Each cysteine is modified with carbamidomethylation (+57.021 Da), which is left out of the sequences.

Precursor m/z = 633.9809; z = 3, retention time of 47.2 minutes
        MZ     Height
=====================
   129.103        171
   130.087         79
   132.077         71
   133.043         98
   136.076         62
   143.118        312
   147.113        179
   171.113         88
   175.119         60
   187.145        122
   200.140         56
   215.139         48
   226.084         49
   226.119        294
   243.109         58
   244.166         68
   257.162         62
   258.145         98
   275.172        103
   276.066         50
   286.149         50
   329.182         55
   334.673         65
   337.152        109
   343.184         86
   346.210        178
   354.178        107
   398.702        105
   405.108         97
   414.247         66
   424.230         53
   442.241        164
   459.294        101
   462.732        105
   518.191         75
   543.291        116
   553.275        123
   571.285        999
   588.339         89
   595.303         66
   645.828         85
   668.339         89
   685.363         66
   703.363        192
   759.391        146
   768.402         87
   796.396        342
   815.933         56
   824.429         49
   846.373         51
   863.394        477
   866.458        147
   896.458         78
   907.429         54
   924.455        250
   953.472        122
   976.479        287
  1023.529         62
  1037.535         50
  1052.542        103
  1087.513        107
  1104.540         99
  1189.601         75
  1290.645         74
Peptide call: ERGVEPQQLCDELAQK (prob. 99%)
Chemical formula: C78H130N24O29S
Monoisotopic mass: 1898.9156 Da
Error: +2.8 ppm
Explained intensity: 73%
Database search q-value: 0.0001
Protein match: Methionine--tRNA ligase (metG, H9UC66)
Protein positions: 61-76
Organism: Fervidobacterium pennivorans
Peak annotations:
m/z 129.10: y1-H2O
m/z 130.09: y1-NH3
m/z 133.04: imm C(cam)
m/z 147.11: y1
m/z 226.12: int PQ
m/z 257.16: y2-H2O
m/z 258.15: y2-NH3
m/z 275.17: y2
m/z 276.07: int CD
m/z 286.15: b2
m/z 329.18: y3-NH3
m/z 334.67: b6++
m/z 343.18: y6-H2O++
m/z 346.21: y3
m/z 354.18: int PQQ
m/z 398.70: b7++
m/z 405.11: int CDE
m/z 414.25: a4
m/z 424.23: b4-H2O
m/z 442.24: b4
m/z 459.29: y4
m/z 462.73: b8++
m/z 518.19: int LCDE
m/z 543.29: a5
m/z 553.28: b5-H2O
m/z 571.29: b5
m/z 588.34: y5
m/z 668.34: b6
m/z 703.36: y6
m/z 768.40: a7
m/z 796.40: b7
m/z 846.37: y7-NH3
m/z 863.39: y7
m/z 896.46: a8
m/z 907.43: b8-NH3
m/z 924.46: b8
m/z 976.48: y8
m/z 1037.54: b9
m/z 1087.51: y9-NH3
m/z 1104.54: y9
Apparently also in the isolation window: GITINITHVEYQTEKR, charge 3, m/z 634.68; its peaks: b2 171.11, y1 175.12, y6 824.43, y7 953.47, y8 1052.54, y9 1189.60, y10 1290.65

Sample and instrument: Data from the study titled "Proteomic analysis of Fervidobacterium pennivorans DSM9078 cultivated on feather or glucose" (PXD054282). Source organism: Fervidobacterium pennivorans DSM 9078. Sample details: strain: DSM 9078; genome: CP003260. Digest: trypsin. Mass spectrometer used: Orbitrap Exploris 480.